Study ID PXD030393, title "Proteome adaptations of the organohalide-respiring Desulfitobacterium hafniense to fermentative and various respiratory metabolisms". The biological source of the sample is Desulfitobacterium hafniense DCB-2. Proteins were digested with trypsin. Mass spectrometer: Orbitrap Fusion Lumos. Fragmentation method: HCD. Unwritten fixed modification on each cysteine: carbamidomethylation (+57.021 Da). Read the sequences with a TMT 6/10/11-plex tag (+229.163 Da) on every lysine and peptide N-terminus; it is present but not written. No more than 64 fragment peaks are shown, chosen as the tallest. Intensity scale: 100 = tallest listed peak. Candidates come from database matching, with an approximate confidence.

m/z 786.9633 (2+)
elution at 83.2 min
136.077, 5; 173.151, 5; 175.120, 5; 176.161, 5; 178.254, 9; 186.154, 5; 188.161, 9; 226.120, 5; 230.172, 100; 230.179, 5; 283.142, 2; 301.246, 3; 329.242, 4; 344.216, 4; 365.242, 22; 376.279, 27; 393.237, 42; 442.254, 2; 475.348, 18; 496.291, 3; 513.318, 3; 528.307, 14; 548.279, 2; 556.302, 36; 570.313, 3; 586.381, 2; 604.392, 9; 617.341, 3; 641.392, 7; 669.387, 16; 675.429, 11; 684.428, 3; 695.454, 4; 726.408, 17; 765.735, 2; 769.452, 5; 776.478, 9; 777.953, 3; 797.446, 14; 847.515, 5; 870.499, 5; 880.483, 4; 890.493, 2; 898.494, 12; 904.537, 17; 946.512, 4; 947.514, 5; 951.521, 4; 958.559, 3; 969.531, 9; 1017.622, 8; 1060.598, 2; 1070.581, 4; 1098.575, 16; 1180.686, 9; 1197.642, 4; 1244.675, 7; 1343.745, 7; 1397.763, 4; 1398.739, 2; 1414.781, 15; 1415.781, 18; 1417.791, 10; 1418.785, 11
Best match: YYLGATAEVK, 99%
Modified residues: only the fixed ones
Molecular formula: C68[13C]8H119N13[15N]2O20
Calculated monoisotopic mass: 1571.8965 Da
Intensity explained: 72%
Bond coverage: 9 of 9
Protein match: Efflux transporter, RND family, MFP subunit (Dhaf_3233, B8G1J9)
Taxon: Desulfitobacterium hafniense
Measured neutral mass: 1571.912 Da
Residues the ladder does not order: none
Assigned peaks: immonium Y at 136.077 | tag ion at 230.172 | a1 at 365.242 | y1 at 376.279 | b1 at 393.237 | y2 at 475.348 | a2 at 528.307 | b2 at 556.302 | y3-H2O at 586.381 | y3 at 604.392 | a3 at 641.392 | b3 at 669.387 | y4 at 675.429 | b4 at 726.408 | a5 at 769.452 | y5 at 776.478 | precursor-H2O^2 at 777.953 | b5 at 797.446 | y6 at 847.515 | a6 at 870.499 | b6-H2O at 880.483 | b6 at 898.494 | y7 at 904.537 | b7-H2O at 951.521 | b7 at 969.531 | y8 at 1017.622 | a8 at 1070.581 | b8 at 1098.575 | y9 at 1180.686 | b9 at 1197.642